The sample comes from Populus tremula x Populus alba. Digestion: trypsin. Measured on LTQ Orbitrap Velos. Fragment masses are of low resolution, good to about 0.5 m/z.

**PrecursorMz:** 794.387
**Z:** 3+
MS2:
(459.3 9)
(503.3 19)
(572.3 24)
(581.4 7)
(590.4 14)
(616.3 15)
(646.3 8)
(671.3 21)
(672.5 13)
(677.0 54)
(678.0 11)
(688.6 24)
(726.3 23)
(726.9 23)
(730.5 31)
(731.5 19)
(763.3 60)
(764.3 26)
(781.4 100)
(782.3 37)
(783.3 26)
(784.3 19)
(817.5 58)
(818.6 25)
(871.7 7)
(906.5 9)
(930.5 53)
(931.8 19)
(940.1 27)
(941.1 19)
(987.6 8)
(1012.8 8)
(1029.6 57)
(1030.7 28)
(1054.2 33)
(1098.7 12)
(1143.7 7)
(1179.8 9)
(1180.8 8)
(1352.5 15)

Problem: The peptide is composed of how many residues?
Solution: 21 amino acid residues.

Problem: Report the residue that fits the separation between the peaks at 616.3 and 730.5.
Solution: They sit 114.2 apart, and that matches asparagine (N) (residue mass 114.0).

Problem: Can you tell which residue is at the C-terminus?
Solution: The residue is lysine (K).

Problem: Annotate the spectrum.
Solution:
  503.3 y4
  616.3 y5
  730.5 y6
  817.5 y7
  930.5 y8
  1029.6 y9
  572.3 y10(2+)
  581.4 b5
  781.4 b7
  1352.5 b12
  677.0 b12(2+)
  726.3 b13(2+)
  940.1 b17(2+)
  1012.8 y9-17
  763.3 b7-18
  731.5 y6 isotope
  764.3 b7-18 isotope
  782.3 b7 isotope
  818.6 y7 isotope
  1030.7 y9 isotope

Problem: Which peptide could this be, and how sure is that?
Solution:
1. FAC(+57.02)SDTVPC(+57.02)SNIVLSNINLEK (99%)

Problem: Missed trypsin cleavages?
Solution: No, none.

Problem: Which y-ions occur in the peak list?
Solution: y4, y5, y6, y7, y8, y9 and y10.